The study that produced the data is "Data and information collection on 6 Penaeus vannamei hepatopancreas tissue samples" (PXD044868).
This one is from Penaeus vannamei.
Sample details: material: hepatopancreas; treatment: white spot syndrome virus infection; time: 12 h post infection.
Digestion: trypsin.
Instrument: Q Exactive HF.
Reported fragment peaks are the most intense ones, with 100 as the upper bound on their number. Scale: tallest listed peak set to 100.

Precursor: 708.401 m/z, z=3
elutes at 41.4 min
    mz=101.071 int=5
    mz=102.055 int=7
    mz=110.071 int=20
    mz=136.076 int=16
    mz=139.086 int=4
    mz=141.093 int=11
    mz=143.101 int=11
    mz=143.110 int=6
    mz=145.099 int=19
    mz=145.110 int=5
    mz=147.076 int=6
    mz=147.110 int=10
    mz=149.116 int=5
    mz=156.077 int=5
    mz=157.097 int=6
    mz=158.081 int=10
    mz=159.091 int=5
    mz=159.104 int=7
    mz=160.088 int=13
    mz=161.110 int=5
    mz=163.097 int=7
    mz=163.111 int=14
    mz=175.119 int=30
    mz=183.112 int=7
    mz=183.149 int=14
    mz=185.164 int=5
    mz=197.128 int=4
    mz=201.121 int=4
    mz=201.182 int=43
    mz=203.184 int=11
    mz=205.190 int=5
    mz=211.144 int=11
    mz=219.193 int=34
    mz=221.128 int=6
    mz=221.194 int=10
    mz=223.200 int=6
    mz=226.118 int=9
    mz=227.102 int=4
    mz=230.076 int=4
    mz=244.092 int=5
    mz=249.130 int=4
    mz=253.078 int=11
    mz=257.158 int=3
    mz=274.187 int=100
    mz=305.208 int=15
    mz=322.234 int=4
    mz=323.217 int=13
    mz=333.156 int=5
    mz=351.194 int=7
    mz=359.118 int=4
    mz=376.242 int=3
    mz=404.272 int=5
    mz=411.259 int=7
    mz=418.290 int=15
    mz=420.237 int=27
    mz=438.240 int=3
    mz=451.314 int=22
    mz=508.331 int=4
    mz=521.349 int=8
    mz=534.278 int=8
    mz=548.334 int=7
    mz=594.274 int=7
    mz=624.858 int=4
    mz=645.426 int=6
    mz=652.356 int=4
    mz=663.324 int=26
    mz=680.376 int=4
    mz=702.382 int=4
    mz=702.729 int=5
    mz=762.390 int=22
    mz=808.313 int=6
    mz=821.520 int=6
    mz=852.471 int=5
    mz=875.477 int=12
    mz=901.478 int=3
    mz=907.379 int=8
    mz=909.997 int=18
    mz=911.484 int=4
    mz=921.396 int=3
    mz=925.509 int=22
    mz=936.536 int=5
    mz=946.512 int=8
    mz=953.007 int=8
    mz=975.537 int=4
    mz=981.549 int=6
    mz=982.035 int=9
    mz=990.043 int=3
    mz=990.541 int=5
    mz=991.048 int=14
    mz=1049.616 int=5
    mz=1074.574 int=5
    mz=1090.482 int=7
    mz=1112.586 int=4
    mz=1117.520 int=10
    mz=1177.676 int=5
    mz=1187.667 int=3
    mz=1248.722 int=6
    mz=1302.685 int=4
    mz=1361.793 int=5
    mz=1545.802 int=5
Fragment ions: 175.119 (y1) | 274.187 (y2) | 821.520 (y4) | 411.259 (y4^2+) | 936.536 (y5) | 1049.616 (y6) | 1177.676 (y7) | 1248.722 (y8) | 624.858 (y8^2+) | 1361.793 (y9) | 852.471 (y12^2+) | 420.237 (b1) | 534.278 (b2) | 663.324 (b3) | 762.390 (b4) | 875.477 (b5) | 946.512 (b6) | 1074.574 (b7) | 1187.667 (b8) | 1302.685 (b9) | 925.509 (b11^2+) | 257.158 (y2-NH3) | 702.729 (prec-NH3^3+) | 101.071 (immonium Q) | 102.055 (immonium E)
First choice: (itraq8)-DNEVLAQIDK(itraq8)DVR
Posterior probability: 99%
Alternative assignments: n/a
Matched intensity: 35%